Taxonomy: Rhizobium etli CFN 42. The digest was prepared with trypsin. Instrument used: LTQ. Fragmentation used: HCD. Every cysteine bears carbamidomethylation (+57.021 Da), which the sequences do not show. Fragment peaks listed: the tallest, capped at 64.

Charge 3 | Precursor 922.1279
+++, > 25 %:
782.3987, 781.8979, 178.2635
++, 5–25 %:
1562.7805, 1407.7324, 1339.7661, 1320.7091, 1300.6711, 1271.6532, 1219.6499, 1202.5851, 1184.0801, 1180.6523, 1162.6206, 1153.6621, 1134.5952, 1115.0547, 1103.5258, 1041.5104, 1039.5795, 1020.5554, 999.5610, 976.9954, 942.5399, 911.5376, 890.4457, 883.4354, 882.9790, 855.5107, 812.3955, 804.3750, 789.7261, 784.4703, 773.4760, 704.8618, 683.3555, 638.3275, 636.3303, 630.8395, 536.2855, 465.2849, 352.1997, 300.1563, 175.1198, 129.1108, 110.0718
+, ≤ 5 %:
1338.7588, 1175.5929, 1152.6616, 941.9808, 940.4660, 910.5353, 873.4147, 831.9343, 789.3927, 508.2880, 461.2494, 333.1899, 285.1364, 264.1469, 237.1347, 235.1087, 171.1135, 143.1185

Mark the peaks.
110.0718 is Imm-H; 143.1185 is a2; 171.1135 is b2; 175.1198 is y1; 300.1563 is b3; 461.2494 is y8^2+; 508.2880 is a5; 536.2855 is b5; 636.3303 is y11^2+; 683.3555 is b6; 704.8618 is y12^2+; 781.8979 is y14^2+; 782.3987 is y14^2+ M+1; 812.3955 is b7; 883.4354 is b8; 940.4660 is b9; 976.9954 is y18^2+; 1020.5554 is y9; 1041.5104 is y19^2+; 1103.5258 is b10; 1115.0547 is y20^2+; 1134.5952 is y10; 1202.5851 is b11; 1271.6532 is y11; 1562.7805 is y14

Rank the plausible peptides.
VAEVHFEAGYVPGHHNVESFAQAIR (high, 99%)

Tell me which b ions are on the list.
b2, b3, b5, b6, b7, b8, b9, b10 and b11.